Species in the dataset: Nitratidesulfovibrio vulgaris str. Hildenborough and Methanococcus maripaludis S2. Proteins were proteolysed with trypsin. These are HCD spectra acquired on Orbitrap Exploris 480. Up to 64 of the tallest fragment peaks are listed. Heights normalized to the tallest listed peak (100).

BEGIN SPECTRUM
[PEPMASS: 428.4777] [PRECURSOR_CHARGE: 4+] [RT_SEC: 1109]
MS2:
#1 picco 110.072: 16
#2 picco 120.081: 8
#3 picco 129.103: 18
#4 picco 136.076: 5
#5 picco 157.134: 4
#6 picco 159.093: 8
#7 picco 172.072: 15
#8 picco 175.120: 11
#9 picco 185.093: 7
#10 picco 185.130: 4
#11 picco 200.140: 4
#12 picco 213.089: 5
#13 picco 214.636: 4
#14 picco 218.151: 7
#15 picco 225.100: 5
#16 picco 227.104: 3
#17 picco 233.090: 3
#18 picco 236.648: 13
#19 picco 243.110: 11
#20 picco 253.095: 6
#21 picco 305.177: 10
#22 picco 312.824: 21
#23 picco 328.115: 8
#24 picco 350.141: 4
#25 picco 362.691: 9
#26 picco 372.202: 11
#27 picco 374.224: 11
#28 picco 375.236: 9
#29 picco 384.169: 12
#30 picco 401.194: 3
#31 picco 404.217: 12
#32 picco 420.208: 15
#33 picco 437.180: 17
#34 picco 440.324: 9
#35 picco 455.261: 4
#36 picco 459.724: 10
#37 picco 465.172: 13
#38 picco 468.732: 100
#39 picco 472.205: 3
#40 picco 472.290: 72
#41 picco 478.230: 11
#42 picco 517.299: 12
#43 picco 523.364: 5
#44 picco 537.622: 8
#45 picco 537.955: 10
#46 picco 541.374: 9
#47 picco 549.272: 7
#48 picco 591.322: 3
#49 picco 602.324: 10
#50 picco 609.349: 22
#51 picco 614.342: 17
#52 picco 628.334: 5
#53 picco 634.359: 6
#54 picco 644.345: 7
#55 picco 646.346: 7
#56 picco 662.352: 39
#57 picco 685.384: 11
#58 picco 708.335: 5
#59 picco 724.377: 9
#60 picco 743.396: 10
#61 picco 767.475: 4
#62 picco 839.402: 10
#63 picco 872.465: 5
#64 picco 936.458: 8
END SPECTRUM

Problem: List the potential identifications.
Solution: LAKEYGIPDDHPSLR
Confidence: confident

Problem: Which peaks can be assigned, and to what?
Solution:
468.73 → y8++
472.29 → y4
662.35 → b6
609.35 → y5
312.82 → y8+++
437.18 → int(DHPS)
110.07 → immonium H
420.21 → y7++
236.65 → y4++
465.17 → int(PDDH)
478.23 → int(KEYG)
175.12 → y1
305.18 → y5++
459.72 → y8-H2O++
839.40 → y7
724.38 → y6
362.69 → y6++
375.24 → y3
936.46 → y8
328.12 → int(PDD)
644.35 → b6-H2O
185.09 → int(PS)
634.36 → a6
253.10 → int(DH)
225.10 → int(DH-CO)
213.09 → int(PD)
136.08 → immonium Y
157.13 → a2
455.26 → y4-NH3
185.13 → b2
200.14 → int(AK)